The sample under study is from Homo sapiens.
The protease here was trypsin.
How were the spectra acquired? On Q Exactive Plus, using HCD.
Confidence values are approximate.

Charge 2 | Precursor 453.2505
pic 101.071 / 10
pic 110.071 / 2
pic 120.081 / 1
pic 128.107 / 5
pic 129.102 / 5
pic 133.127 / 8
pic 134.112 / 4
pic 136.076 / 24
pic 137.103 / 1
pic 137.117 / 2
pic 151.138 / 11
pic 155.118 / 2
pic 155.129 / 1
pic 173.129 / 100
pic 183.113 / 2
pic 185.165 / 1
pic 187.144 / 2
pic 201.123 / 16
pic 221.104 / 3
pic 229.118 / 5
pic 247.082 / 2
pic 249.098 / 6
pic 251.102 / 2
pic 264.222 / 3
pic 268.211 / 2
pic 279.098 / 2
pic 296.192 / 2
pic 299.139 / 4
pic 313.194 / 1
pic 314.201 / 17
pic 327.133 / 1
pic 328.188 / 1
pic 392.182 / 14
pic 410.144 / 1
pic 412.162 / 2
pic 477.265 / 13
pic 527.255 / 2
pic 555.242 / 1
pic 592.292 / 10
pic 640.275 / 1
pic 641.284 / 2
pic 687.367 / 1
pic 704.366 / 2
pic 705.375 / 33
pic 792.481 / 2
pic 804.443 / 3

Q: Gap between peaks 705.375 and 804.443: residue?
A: The two peaks differ by 99.068; this matches valine (V), residue mass 99.068.

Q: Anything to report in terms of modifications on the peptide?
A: Yes: a SILAC label on K7.

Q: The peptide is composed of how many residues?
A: The peptide is 7 residues long.

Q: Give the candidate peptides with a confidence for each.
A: TVLDYYK(+4.03) (prob. 99%)

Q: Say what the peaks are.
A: a2 = 173.13; y5 = 705.38; Imm-Y = 136.08; b3 = 314.20; b2 = 201.12; int(LDY) = 392.18; y3 = 477.27; y1 = 151.14; b5 = 592.29; y1-H2O = 133.13; int(LD) = 229.12; y1-NH3 = 134.11; int(YY-CO) = 299.14; y6 = 804.44; int(DY-CO) = 251.10; int(DY) = 279.10; b3-H2O = 296.19; b2-H2O = 183.11; int(YY) = 327.13; int(VLD) = 328.19; y5-H2O = 687.37; int(LDYY) = 555.24

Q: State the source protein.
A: BTB/POZ domain-containing protein KCTD20 (KCTD20, Q7Z5Y7), residues 177 to 183.

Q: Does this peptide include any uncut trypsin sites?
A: Missed sites: 0.